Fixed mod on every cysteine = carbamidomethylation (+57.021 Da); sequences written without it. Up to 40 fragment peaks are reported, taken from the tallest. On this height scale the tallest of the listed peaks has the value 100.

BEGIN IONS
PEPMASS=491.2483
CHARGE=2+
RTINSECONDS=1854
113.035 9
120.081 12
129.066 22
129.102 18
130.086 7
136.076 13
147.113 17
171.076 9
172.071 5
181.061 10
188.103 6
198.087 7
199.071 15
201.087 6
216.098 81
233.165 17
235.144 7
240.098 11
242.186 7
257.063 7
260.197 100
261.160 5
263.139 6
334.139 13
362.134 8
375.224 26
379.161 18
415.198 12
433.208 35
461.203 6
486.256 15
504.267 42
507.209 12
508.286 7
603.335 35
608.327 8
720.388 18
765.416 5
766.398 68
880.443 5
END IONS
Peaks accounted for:
m/z 147.113: y1 +K
m/z 260.197: y2 +L
m/z 375.224: y3 +N[Deamidated]
m/z 504.267: y4 +E
m/z 603.335: y5 +V
m/z 766.398: y6 +Y
m/z 880.443: y7 +N
m/z 216.098: b2 +TN
m/z 379.161: b3 +Y
m/z 129.102: y1-H2O
m/z 130.086: y1-NH3
m/z 242.186: y2-H2O
m/z 486.256: y4-H2O
m/z 198.087: b2-H2O
m/z 199.071: b2-NH3
m/z 362.134: b3-NH3
m/z 461.203: b4-NH3
m/z 188.103: a2
m/z 235.144: int YV-CO
m/z 263.139: int YV
m/z 507.209: int YVEN[Deamidated]
m/z 136.076: immonium Y
Assignment: TNYVEN[Deamidated]LK - 0.99
Mods: deamidation on N6
Molecular formula: C43H68N10O16
Monoisotopic mass: 980.4815 Da
Share of listed intensity explained: 71%
Cleavages seen: 7 of 7
Source protein: Outer dynein arm-docking complex subunit 4 (ODAD4, Q96NG3)
Neutral mass: 980.482 Da
Order taken from the database: none

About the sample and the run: The sample was obtained from Homo sapiens. Proteolytic enzyme: trypsin. Fragmentation: HCD.